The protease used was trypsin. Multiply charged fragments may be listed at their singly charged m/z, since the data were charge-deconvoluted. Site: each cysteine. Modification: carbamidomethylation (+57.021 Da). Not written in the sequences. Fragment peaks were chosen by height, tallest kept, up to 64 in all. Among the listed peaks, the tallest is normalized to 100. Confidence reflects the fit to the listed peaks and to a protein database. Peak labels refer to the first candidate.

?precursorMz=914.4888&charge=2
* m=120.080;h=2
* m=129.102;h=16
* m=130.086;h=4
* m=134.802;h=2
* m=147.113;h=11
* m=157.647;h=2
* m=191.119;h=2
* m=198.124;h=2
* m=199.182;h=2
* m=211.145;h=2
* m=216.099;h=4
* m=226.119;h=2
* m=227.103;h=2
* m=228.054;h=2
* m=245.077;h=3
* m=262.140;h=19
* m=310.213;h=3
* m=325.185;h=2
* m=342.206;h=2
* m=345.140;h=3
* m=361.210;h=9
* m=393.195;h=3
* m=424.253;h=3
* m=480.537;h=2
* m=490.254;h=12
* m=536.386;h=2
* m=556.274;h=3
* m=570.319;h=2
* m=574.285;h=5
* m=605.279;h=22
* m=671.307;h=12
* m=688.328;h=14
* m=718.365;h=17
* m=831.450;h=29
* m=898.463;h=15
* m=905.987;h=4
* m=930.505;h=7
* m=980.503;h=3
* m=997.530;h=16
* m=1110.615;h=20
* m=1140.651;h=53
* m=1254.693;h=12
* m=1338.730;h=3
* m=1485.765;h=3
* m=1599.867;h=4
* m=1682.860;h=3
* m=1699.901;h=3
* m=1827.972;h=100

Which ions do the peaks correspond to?
| m/z | ion |
|---|---|
| 129.102 | y1-H2O |
| 130.086 | y1-NH3 |
| 147.113 | y1 |
| 211.145 | internal-PL |
| 216.099 | internal-TN |
| 245.077 | internal-DE |
| 262.140 | y2 |
| 310.213 | internal-PLV |
| 325.185 | internal-NPL |
| 345.140 | internal-NTE |
| 361.210 | y3 |
| 424.253 | internal-NPLV |
| 490.254 | y4 |
| 556.274 | b5-H2O |
| 574.285 | b5 |
| 605.279 | y5 |
| 671.307 | b6-NH3 |
| 688.328 | b6 |
| 718.365 | y6 |
| 831.450 | y7 |
| 898.463 | b8 |
| 905.987 | precursor-NH3 2+ |
| 930.505 | y8 |
| 980.503 | b9-NH3 |
| 997.530 | b9 |
| 1110.615 | b10 |
| 1140.651 | y10 |
| 1254.693 | y11 |
| 1338.730 | b12 |
| 1682.860 | y15-NH3 |
| 1699.901 | y15 |
| 1827.972 | precursor |

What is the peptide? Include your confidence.
1. KTNTENPLVLIDEVDK: 0.99

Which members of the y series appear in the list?
y1, y2, y3, y4, y5, y6, y7, y8, y10, y11 and y15.

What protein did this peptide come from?
Lon protease homolog, mitochondrial (LOC113493795, A0A7E5VH18, Trichoplusia ni), residues 583 to 598.

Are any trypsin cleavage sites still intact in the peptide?
1 left uncut: after K1.